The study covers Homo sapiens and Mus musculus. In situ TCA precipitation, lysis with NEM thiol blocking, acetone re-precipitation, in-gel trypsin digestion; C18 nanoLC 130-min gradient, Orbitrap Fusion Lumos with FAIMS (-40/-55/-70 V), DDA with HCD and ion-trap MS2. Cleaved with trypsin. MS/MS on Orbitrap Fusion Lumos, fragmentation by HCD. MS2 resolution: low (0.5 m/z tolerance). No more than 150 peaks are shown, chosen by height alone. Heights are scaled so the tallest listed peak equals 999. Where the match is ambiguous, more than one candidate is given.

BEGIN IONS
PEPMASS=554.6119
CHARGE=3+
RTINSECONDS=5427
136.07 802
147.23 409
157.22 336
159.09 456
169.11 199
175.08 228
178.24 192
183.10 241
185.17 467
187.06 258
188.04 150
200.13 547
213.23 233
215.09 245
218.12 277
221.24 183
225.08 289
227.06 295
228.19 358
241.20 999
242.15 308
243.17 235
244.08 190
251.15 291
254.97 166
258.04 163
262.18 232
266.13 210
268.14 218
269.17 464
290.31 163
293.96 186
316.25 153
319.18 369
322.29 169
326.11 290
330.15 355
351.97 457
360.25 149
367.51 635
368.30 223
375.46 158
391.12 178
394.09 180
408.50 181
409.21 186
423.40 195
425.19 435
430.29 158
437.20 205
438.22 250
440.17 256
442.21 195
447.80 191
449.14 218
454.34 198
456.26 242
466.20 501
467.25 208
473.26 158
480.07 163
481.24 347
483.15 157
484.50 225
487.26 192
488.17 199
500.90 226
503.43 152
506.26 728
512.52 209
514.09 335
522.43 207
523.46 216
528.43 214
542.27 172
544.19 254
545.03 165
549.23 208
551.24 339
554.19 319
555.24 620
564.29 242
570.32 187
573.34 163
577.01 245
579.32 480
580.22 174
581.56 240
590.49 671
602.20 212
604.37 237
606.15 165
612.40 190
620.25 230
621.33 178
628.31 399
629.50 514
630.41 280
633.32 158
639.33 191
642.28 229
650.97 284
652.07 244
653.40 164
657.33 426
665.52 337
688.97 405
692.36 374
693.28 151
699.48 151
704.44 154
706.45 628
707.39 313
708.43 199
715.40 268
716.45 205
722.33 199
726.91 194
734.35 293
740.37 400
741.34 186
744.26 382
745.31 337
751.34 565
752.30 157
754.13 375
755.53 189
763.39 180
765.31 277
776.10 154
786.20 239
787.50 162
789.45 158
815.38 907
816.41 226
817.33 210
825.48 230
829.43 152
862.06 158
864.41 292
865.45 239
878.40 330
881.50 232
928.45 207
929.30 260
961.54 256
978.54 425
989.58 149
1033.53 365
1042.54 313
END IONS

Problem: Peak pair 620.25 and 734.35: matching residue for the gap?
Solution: Between the peaks lies a gap of 114.10, matching asparagine (N), for which the residue mass is 114.04.

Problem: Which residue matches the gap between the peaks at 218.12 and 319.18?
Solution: gap=101.06; residue=threonine (T); residue mass=101.05

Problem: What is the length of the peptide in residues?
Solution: The peptide has 14 residues.

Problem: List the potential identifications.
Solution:
#1 (ac)-LIVDHNIADYM(ox)TAK: 0.85

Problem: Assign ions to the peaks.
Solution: 136.07 -> Imm-Y, 147.23 -> y(1)+, 200.13 -> y(2)-H2O+, 218.12 -> y(2)+, 241.20 -> a(2)+, 251.15 -> b(2)-H2O+, 269.17 -> b(2)+, 319.18 -> y(3)+, 466.20 -> y(4)+, 467.25 -> y(4)+ 13C, 590.49 -> y(10)++, 620.25 -> b(5)+, 734.35 -> b(6)+, 744.26 -> y(6)+, 754.13 -> y(13)++, 815.38 -> y(7)+, 816.41 -> y(7)+ 13C, 928.45 -> y(8)+, 1033.53 -> b(9)+, 1042.54 -> y(9)+

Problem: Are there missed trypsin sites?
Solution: None present.

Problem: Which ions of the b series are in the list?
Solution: b2, b5, b6 and b9.